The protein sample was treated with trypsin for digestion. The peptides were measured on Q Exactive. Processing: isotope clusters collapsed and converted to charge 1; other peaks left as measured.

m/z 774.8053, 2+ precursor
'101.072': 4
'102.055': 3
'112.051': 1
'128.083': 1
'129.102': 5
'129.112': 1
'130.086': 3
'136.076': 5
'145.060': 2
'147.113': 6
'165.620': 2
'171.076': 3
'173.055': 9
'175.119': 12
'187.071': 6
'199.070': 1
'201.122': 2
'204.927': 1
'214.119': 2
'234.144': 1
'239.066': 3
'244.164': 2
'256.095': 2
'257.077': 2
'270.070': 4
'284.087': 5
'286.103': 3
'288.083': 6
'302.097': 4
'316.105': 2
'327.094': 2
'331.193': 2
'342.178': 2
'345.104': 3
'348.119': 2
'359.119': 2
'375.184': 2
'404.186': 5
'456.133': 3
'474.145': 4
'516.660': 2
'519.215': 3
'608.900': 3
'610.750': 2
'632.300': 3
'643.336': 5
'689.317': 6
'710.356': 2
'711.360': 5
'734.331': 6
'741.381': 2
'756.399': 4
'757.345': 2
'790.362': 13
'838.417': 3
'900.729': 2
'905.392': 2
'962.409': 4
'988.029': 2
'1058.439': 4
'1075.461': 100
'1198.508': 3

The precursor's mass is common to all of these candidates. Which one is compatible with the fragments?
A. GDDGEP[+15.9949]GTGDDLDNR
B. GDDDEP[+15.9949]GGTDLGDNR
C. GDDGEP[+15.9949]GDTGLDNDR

The answer is GDDGEP[+15.9949]GDTGLDNDR, option C.

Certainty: high
Fragment matches:
imm E: 102.06
imm R: 129.11
a2: 145.06
internal-P[+15.9949]G: 171.08
b2: 173.06
y1: 175.12
internal-GE: 187.07
b3-H2O: 270.07
internal-DGE-H2O: 284.09
internal-P[+15.9949]GD: 286.10
b3: 288.08
internal-DGE: 302.10
b4-H2O: 327.09
b4: 345.10
y3: 404.19
b5-H2O: 456.13
b5: 474.15
y4: 519.22
y5: 632.30
y6: 689.32
y7: 790.36
y8: 905.39
y9: 962.41
y10-NH3: 1058.44
y10: 1075.46